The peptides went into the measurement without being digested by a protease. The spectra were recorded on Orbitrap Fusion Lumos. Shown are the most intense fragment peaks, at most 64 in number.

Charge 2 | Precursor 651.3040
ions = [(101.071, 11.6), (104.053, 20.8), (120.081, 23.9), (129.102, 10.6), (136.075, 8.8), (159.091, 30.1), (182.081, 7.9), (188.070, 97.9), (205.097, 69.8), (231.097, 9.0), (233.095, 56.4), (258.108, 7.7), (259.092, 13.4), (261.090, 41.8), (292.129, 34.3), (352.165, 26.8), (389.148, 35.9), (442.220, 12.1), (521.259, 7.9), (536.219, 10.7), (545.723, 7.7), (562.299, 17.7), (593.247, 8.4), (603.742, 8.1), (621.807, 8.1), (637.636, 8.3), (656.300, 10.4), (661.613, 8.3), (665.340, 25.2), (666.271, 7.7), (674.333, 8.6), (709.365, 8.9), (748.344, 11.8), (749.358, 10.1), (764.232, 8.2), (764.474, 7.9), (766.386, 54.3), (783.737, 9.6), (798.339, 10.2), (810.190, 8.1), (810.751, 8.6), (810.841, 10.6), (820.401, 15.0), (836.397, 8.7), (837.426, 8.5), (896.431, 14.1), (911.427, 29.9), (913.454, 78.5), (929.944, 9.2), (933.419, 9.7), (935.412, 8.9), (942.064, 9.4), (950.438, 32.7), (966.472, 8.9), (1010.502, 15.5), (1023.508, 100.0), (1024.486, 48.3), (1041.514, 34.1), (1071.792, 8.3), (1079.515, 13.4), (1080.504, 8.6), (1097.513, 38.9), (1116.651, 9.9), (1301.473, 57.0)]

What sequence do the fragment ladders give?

The precursor's neutral mass is 1300.593 Da, given m/z 651.3040 and charge 2+.

For the y series, read from the C-terminus and start from water plus a proton (19.018):
y1 205.097: +186.079 = W
y2 352.165: +147.068 = F
y(n) 665.340: +313.175 = a gap of unknown composition
y(n) 766.386: +101.046 = T
y(n) 913.454: +147.068 = F
y(n) 1041.514: +128.060 = Q
MH+ minus the last y ion: 260.09 = possibly E + M (order not shown)

b series, reading in from the N-terminus, initial value a proton (1.007):
b2 261.090: +260.083 = possibly E + M (order not shown)
b3 389.148: +128.058 = Q
b4 536.219: +147.071 = F
b(n) 836.397: +300.178 = a gap of unknown composition
b(n) 950.438: +114.041 = N
b(n) 1097.513: +147.075 = F
Step from the final b ion to the whole peptide (MH+ - H2O): 186.08 = W

Across the two ladders, b 836.397 to the complement of y 665.340: 199.13 = possibly A + K (order not shown)

These steps get as far as <gap 260.083>QFT<gap 199.13>NFW, leaving the gaps open.

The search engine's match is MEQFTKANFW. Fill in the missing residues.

260.083 = ME (calculated 260.083)
199.13 = KA (calculated 199.132)
Calculated mass 1300.591 Da; observed 1300.593 Da.

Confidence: 99%
What each peak is: 101.071 [imm. Q], 104.053 [imm. M], 120.081 [imm. F], 159.091 [imm. W], 205.097 [y(1)], 233.095 [a(2)], 258.108 [int EQ], 261.090 [b(2)], 352.165 [y(2)], 389.148 [b(3)], 521.259 [y(8)²⁺], 536.219 [b(4)], 665.340 [y(5)], 749.358 [y(6)-NH3], 766.386 [y(6)], 836.397 [b(7)], 896.431 [y(7)-NH3], 913.454 [y(7)], 933.419 [b(8)-NH3], 950.438 [b(8)], 1023.508 [y(8)-H2O], 1024.486 [y(8)-NH3], 1041.514 [y(8)], 1097.513 [b(9)]